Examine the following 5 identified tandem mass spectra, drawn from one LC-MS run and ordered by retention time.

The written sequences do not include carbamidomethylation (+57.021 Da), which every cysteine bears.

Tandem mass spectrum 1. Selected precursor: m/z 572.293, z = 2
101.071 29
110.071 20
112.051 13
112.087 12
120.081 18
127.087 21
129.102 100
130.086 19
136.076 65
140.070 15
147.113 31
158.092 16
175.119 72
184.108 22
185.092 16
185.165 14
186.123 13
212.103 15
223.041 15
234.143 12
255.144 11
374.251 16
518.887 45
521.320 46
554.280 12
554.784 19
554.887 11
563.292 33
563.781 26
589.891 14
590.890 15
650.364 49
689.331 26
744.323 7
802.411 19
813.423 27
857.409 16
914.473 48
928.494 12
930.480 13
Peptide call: QTTYEFAKR - 99%
Monoisotopic mass: 1142.5720 Da; From protein: 17-beta-hydroxysteroid dehydrogenase 13 (HSD17B13, Q7Z5P4); Observed mass: 1142.571 Da; Stretches of unproven order: Q1-T2, A7-K8
Peak assignments:
101.071 29 a1
110.071 20 ?
112.051 13 ?
112.087 12 R-NH3 immonium
120.081 18 F immonium
127.087 21 ?
129.102 100 ?
130.086 19 ?
136.076 65 Y immonium
140.070 15 ?
147.113 31 ?
158.092 16 y1-NH3
175.119 72 y1
184.108 22 ?
185.092 16 ?
185.165 14 ?
186.123 13 ?
212.103 15 b2-H2O
223.041 15 ?
234.143 12 ?
255.144 11 ?
374.251 16 y3
518.887 45 ?
521.320 46 y4
554.280 12 ?
554.784 19 ?
554.887 11 ?
563.292 33 precursor-H2O++
563.781 26 precursor-NH3++
589.891 14 ?
590.890 15 ?
650.364 49 y5
689.331 26 ?
744.323 7 ?
802.411 19 ?
813.423 27 y6
857.409 16 ?
914.473 48 y7
928.494 12 ?
930.480 13 ?

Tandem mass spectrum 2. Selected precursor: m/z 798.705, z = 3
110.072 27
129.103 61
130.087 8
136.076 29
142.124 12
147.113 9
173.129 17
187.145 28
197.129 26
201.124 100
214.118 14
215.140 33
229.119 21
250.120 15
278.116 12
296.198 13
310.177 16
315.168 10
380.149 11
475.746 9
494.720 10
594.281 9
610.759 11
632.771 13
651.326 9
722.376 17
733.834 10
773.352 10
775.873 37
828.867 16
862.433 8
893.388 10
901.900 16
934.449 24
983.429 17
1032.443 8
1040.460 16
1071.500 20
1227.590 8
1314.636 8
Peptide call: LTVNYEQCASGVHGPEGFHYK as its M+1 isotope - 90%
Monoisotopic mass: 2392.0906 Da; From protein: Interferon-induced, double-stranded RNA-activated protein kinase (EIF2AK2, P19525); Observed mass: 2393.093 Da (M+1 peak); Stretches of unproven order: L1-T2, E6-Q7, C8-A9, G11-V12, G14-E16, G17-H19
Peak assignments:
110.072 27 H immonium
129.103 61 y1-H2O
130.087 8 y1-NH3
136.076 29 Y immonium
142.124 12 ?
147.113 9 y1
173.129 17 int. TV-CO
187.145 28 a2
197.129 26 b2-H2O
201.124 100 int. TV
214.118 14 int. VN
215.140 33 b2
229.119 21 ?
250.120 15 int. NY-CO
278.116 12 int. NY
296.198 13 b3-H2O
310.177 16 y2
315.168 10 int. TVN
380.149 11 ?
475.746 9 ?
494.720 10 ?
594.281 9 ?
610.759 11 ?
632.771 13 ?
651.326 9 y5
722.376 17 ?
733.834 10 ?
773.352 10 y14++
775.873 37 ?
828.867 16 y15-NH3++
862.433 8 ?
893.388 10 y16-NH3++
901.900 16 y16++
934.449 24 y8
983.429 17 y17++
1032.443 8 ?
1040.460 16 y18++
1071.500 20 y9
1227.590 8 y11
1314.636 8 y12

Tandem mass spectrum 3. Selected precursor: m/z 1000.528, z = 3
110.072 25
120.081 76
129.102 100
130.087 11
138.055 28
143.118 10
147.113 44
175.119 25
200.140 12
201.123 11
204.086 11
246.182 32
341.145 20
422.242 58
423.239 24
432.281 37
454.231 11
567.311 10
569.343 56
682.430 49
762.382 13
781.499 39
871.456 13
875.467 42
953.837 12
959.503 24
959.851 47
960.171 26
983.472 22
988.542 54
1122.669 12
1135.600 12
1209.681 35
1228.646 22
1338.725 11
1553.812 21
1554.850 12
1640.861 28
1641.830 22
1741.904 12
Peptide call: (ac)-M(ox)IGGKPQDIIFTSGGTESNNLVIHSVVK - 90%
Monoisotopic mass: 2998.5434 Da; From protein: Selenocysteine lyase (SCLY, Q96I15); Observed mass: 2998.562 Da; Stretches of unproven order: M1-F11, G14-T16, N19-L21, S25-V26
Peak assignments:
110.072 25 H immonium
120.081 76 F immonium
129.102 100 y1-H2O
130.087 11 y1-NH3
138.055 28 ?
143.118 10 ?
147.113 44 y1
175.119 25 ?
200.140 12 ?
201.123 11 ?
204.086 11 ?
246.182 32 y2
341.145 20 int. PQD
422.242 58 ?
423.239 24 ?
432.281 37 y4
454.231 11 int. PQDI
567.311 10 int. PQDII
569.343 56 y5
682.430 49 y6
762.382 13 ?
781.499 39 y7
871.456 13 y17++
875.467 42 ?
953.837 12 ?
959.503 24 ?
959.851 47 ?
960.171 26 ?
983.472 22 ?
988.542 54 ?
1122.669 12 y10
1135.600 12 ?
1209.681 35 y11
1228.646 22 ?
1338.725 11 y12
1553.812 21 y15
1554.850 12 ?
1640.861 28 y16
1641.830 22 ?
1741.904 12 y17

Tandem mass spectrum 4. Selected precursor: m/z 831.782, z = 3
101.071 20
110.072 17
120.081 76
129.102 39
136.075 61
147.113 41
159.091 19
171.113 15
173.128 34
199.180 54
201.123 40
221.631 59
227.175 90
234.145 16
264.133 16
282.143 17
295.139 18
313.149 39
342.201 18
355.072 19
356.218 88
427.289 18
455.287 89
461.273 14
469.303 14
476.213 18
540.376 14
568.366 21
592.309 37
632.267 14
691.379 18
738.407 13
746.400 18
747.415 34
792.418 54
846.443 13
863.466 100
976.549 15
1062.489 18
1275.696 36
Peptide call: LLEVIPSQYSSPTTIATVMNLSK as its M+1 isotope - 85%
Monoisotopic mass: 2491.3244 Da; From protein: Peroxisomal bifunctional enzyme (EHHADH, Q08426); Observed mass: 2492.324 Da (M+1 peak); Stretches of unproven order: P6-S11, P12-T14, N20-L21
Peak assignments:
101.071 20 Q immonium
110.072 17 ?
120.081 76 ?
129.102 39 y1-H2O
136.075 61 Y immonium
147.113 41 y1
159.091 19 ?
171.113 15 ?
173.128 34 int. TV-CO
199.180 54 a2
201.123 40 int. TV
221.631 59 ?
227.175 90 b2
234.145 16 y2
264.133 16 ?
282.143 17 ?
295.139 18 int. PSQ-H2O
313.149 39 int. PSQ
342.201 18 int. LEV
355.072 19 ?
356.218 88 b3
427.289 18 a4
455.287 89 b4
461.273 14 y4
469.303 14 ?
476.213 18 int. PSQY
540.376 14 a5
568.366 21 b5
592.309 37 y5
632.267 14 ?
691.379 18 y6
738.407 13 ?
746.400 18 ?
747.415 34 ?
792.418 54 y7
846.443 13 y8-NH3
863.466 100 y8
976.549 15 y9
1062.489 18 ?
1275.696 36 y12

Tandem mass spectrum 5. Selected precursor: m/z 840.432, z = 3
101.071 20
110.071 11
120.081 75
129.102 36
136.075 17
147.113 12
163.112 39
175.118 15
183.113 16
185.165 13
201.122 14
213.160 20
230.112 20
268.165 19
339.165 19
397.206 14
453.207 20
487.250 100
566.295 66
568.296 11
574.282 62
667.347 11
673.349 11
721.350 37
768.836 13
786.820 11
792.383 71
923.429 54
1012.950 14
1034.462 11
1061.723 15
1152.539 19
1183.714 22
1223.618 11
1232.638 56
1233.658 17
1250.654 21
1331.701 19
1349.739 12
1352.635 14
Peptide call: QVQNLVFHSLTVTQMAFSPNEK as its M+1 isotope - 90%
Monoisotopic mass: 2517.2686 Da; From protein: Elongator complex protein 2 (ELP2, Q6IA86); Observed mass: 2518.274 Da (M+1 peak); Stretches of unproven order: Q1-V12, T13-Q14, P19-E21
Peak assignments:
101.071 20 a1
110.071 11 H immonium
120.081 75 F immonium
129.102 36 y1-H2O
136.075 17 ?
147.113 12 y1
163.112 39 ?
175.118 15 ?
183.113 16 int. SL-H2O
185.165 13 int. LV-CO
201.122 14 int. SL
213.160 20 int. LV
230.112 20 int. TQ
268.165 19 ?
339.165 19 b3-NH3
397.206 14 ?
453.207 20 b4-NH3
487.250 100 y4
566.295 66 b5-NH3
568.296 11 ?
574.282 62 y5
667.347 11 ?
673.349 11 ?
721.350 37 y6
768.836 13 ?
786.820 11 ?
792.383 71 y7
923.429 54 y8
1012.950 14 ?
1034.462 11 y9-NH3
1061.723 15 ?
1152.539 19 y10
1183.714 22 ?
1223.618 11 ?
1232.638 56 ?
1233.658 17 ?
1250.654 21 b11-NH3
1331.701 19 ?
1349.739 12 ?
1352.635 14 ?

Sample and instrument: The sample comes from Homo sapiens. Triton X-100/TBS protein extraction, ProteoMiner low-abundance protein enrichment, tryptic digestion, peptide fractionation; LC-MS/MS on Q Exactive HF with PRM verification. Conditions of this sample: material: liver tissue; method: LC-MS/MS, Q Exactive HF. The proteins underwent trypsin digestion. The fragments were produced by HCD.